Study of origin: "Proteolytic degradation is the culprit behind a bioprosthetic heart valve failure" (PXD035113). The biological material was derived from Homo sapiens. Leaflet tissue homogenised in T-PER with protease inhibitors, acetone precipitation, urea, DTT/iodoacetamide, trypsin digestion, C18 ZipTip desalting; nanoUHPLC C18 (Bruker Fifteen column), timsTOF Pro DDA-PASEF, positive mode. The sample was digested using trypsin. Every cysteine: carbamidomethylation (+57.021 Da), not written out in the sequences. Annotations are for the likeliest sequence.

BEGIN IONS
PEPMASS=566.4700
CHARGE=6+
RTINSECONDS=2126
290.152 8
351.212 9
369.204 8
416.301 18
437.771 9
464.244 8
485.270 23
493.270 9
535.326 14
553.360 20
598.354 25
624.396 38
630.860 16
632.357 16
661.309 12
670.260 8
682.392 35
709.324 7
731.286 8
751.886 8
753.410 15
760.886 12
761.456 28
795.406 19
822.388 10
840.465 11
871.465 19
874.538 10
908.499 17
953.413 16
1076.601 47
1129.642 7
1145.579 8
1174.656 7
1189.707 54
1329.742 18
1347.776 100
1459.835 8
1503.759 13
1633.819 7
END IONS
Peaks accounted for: 416.301 [y3 +KLR], 553.360 [y4 +H], 624.396 [y5 +A], 761.456 [y6 +H], 874.538 [y7 +L], 437.771 [y7(2+)], 1076.601 [y9 +SD], 630.860 [y11(2+) +AL], 1347.776 [y12 +S], 485.270 [b5], 598.354 [b6 +L], 760.886 [b15(2+)], 1329.742 [y12-H2O], 1503.759 [b15-NH3], 751.886 [b15-H2O(2+)], 1633.819 [b16-H2O]
Leading candidate: KVADALTNAVAHVDDMPNALSALSDLHAHKLR
Est. probability: 90%
Monoisotopic mass: 3392.7623 Da | Precursor error: +4.1 ppm | Share of listed intensity explained: 54% | Bond coverage: 11 of 31 | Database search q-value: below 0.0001 | Neutral mass: 3392.776 Da